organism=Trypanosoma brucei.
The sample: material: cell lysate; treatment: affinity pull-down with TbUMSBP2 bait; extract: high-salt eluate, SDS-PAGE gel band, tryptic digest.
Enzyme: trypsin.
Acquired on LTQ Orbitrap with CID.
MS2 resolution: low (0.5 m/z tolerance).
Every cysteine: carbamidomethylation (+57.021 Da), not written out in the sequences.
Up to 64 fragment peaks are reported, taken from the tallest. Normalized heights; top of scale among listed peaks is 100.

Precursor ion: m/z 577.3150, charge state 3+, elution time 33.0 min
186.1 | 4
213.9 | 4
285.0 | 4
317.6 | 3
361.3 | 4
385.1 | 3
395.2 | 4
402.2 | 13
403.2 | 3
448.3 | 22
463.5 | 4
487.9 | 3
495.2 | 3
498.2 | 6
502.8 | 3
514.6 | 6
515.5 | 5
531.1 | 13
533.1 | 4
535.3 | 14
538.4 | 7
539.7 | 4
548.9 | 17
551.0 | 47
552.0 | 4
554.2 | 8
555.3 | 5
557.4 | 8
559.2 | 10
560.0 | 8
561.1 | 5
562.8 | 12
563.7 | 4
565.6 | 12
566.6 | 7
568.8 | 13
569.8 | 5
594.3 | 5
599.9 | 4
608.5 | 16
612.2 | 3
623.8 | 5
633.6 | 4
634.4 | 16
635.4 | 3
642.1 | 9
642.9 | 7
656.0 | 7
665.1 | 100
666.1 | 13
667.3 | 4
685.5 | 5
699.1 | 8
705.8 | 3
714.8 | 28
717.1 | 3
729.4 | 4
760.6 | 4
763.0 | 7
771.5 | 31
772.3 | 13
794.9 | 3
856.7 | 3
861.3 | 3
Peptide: STNVIDPQKLWSVSR, 0.99
Elemental formula: C76H124N22O24
Mass error: +4.2 ppm
Intensity explained: 52%
Protein: Chaperone protein DnaJ, putative (30J2.30, Q585V4)
Protein positions: 293-307
Species: Trypanosoma brucei
Order not fixed by the main ion series: S1-T2, P7-L10, V13-R15
Fragment matches:
186.1 | 4 unassigned
213.9 | 4 unassigned
285.0 | 4 unassigned
317.6 | 3 unassigned
361.3 | 4 y3
385.1 | 3 unassigned
395.2 | 4 unassigned
402.2 | 13 b4
403.2 | 3 b4 isotope
448.3 | 22 y4
463.5 | 4 unassigned
487.9 | 3 unassigned
495.2 | 3 unassigned
498.2 | 6 unassigned
502.8 | 3 unassigned
514.6 | 6 unassigned
515.5 | 5 unassigned
531.1 | 13 unassigned
533.1 | 4 unassigned
535.3 | 14 unassigned
538.4 | 7 unassigned
539.7 | 4 unassigned
548.9 | 17 b10 2+
551.0 | 47 y9 2+
552.0 | 4 unassigned
554.2 | 8 unassigned
555.3 | 5 unassigned
557.4 | 8 unassigned
559.2 | 10 unassigned
560.0 | 8 unassigned
561.1 | 5 unassigned
562.8 | 12 unassigned
563.7 | 4 unassigned
565.6 | 12 unassigned
566.6 | 7 unassigned
568.8 | 13 unassigned
569.8 | 5 unassigned
594.3 | 5 unassigned
599.9 | 4 unassigned
608.5 | 16 y10 2+
612.2 | 3 unassigned
623.8 | 5 unassigned
633.6 | 4 unassigned
634.4 | 16 y5
635.4 | 3 y5 isotope
642.1 | 9 b11 2+
642.9 | 7 unassigned
656.0 | 7 unassigned
665.1 | 100 y11 2+
666.1 | 13 unassigned
667.3 | 4 unassigned
685.5 | 5 unassigned
699.1 | 8 unassigned
705.8 | 3 unassigned
714.8 | 28 y12 2+
717.1 | 3 unassigned
729.4 | 4 y6-H2O
760.6 | 4 unassigned
763.0 | 7 unassigned
771.5 | 31 y13 2+
772.3 | 13 unassigned
794.9 | 3 unassigned
856.7 | 3 unassigned
861.3 | 3 unassigned